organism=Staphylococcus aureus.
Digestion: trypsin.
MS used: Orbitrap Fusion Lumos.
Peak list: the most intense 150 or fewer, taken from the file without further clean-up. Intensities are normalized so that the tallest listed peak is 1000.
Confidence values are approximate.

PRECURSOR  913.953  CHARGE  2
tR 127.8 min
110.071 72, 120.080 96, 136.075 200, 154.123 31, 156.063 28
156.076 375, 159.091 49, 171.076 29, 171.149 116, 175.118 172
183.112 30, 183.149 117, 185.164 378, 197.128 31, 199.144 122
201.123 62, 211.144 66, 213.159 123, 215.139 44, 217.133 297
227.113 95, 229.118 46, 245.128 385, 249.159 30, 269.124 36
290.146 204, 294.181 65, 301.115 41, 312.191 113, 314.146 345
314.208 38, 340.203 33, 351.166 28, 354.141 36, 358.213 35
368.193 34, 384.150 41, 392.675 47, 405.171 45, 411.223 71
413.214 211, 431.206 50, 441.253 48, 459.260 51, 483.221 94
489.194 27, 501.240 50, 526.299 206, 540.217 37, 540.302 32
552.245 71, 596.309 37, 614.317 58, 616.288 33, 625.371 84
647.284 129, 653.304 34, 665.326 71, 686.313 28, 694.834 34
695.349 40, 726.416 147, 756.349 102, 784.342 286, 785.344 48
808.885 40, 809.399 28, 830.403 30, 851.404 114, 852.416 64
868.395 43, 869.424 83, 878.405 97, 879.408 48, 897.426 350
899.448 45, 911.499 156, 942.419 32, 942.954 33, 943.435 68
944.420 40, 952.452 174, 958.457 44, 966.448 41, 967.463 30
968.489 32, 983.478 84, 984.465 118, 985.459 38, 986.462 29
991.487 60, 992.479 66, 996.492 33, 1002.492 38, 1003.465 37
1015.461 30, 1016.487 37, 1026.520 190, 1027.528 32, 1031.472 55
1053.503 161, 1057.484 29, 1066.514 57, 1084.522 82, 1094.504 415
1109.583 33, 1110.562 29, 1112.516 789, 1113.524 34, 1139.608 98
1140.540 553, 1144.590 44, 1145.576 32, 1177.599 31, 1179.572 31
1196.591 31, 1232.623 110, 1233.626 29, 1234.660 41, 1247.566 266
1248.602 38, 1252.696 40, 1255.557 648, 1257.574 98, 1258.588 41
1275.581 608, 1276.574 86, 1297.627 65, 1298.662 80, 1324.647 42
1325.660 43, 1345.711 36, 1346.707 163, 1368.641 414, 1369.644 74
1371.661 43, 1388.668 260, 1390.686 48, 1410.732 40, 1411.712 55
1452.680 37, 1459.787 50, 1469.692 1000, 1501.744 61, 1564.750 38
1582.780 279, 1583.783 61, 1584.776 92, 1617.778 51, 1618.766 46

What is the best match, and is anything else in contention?
FPITLDSTTWIFDDR, probability 0.99

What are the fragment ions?
120.080 (Imm-F) | 159.091 (Imm-W) | 175.118 (y1) | 217.133 (a2) | 245.128 (b2) | 290.146 (y2) | 294.181 (internal PIT-H2O) | 312.191 (internal PIT) | 340.203 (b3-H2O) | 358.213 (b3) | 405.171 (y3) | 441.253 (b4-H2O) | 459.260 (b4) | 540.302 (internal PITLD) | 552.245 (y4) | 665.326 (y5) | 851.404 (y6) | 952.452 (y7) | 1053.503 (y8) | 1140.540 (y9) | 1255.557 (y10) | 1368.641 (y11) | 1369.644 (y11 M+1) | 1469.692 (y12) | 1564.750 (y13-H2O) | 1582.780 (y13) | 1583.783 (y13 M+1) | 1584.776 (y13 M+2)

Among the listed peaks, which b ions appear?
b2, b3 and b4.